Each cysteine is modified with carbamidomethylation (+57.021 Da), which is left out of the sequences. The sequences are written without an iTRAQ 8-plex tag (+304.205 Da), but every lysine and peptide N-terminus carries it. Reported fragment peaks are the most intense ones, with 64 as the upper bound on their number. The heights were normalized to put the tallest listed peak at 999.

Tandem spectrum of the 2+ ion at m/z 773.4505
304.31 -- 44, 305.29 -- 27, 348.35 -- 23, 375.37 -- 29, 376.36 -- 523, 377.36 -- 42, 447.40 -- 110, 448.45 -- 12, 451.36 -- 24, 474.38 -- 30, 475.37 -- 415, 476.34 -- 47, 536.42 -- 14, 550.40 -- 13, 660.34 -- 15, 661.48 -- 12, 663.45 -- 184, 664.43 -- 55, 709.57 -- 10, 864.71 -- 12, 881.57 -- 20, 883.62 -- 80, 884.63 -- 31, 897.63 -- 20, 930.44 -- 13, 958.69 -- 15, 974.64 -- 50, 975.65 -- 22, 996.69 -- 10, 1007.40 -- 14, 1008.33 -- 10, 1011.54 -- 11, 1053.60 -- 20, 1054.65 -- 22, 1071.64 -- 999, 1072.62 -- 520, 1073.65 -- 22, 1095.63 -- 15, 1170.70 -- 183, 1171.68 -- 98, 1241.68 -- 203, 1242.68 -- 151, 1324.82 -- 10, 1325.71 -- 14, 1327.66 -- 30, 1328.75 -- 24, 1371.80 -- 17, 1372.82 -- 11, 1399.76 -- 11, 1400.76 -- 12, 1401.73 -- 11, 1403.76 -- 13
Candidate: AVPPVDIVFER
P(correct): 99%
Next best: none
PTMs: only the fixed ones | Theoretical neutral mass: 1544.8869 Da | Bond coverage: 7 of 10 | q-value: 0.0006 | Protein: General transcription factor 3C polypeptide 1 (Gtf3c1, Q63505)
Peaks accounted for:
| m/z | ion |
|---|---|
| 1071.64 | y9 |
| 376.36 | b1 |
| 1072.62 | y9 isotope |
| 475.37 | b2 |
| 663.45 | y5 |
| 1170.70 | y10 |
| 447.40 | a2 |
| 1171.68 | y10 isotope |
| 883.62 | b6 |
| 664.43 | y5 isotope |
| 974.64 | y8 |
| 476.34 | b2 isotope |
| 304.31 | y2 |
| 377.36 | b1 isotope |
| 884.63 | b6 isotope |
| 451.36 | y3 |
| 348.35 | a1 |
| 1054.65 | y9-17 |
| 975.65 | y8 isotope |
| 1053.60 | y9-18 |
| 550.40 | y4 |
| 996.69 | b7 |

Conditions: The sample is from Rattus rattus. Experimental condition: material: INS-1E insulinoma cells; strain: INS-1E. Protein cleavage by trypsin. MS instrument: LTQ Orbitrap Velos | fragmentation: CID. Fragments were measured at unit resolution, so match them within 0.5 m/z.